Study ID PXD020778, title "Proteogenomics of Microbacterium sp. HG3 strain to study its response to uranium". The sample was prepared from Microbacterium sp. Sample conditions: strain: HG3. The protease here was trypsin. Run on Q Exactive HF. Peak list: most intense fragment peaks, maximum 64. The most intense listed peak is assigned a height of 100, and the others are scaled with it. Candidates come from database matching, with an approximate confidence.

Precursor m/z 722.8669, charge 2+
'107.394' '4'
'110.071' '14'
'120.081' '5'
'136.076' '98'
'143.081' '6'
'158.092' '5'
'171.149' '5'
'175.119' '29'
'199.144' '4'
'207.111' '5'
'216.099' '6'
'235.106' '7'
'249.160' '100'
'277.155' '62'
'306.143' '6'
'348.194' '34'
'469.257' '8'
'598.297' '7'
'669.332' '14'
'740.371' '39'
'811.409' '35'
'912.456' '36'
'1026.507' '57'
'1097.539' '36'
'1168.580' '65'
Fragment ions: 175.12 = y1 +R; 469.26 = y3 +FF; 598.30 = y4 +E; 669.33 = y5 +A; 740.37 = y6 +A; 811.41 = y7 +A; 912.46 = y8 +T; 1026.51 = y9 +N; 1097.54 = y10 +A; 1168.58 = y11 +A; 277.16 = b2 +LY; 348.19 = b3 +A; 158.09 = y1-NH3; 249.16 = a2; 143.08 = internal-AA; 207.11 = internal-YA-CO; 216.10 = internal-NT; 235.11 = internal-YA; 306.14 = internal-YAA; 120.08 = imm. F; 136.08 = imm. Y
Proposed peptide: LYAANTAAAEFFR - high, 99%
Intensity explained: 96% | Bonds covered: 10 of 12 | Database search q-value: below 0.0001 | Protein: DNA primase (dnaG, A0ACD4BBE6) | Order not fixed by the main ion series: L1-Y2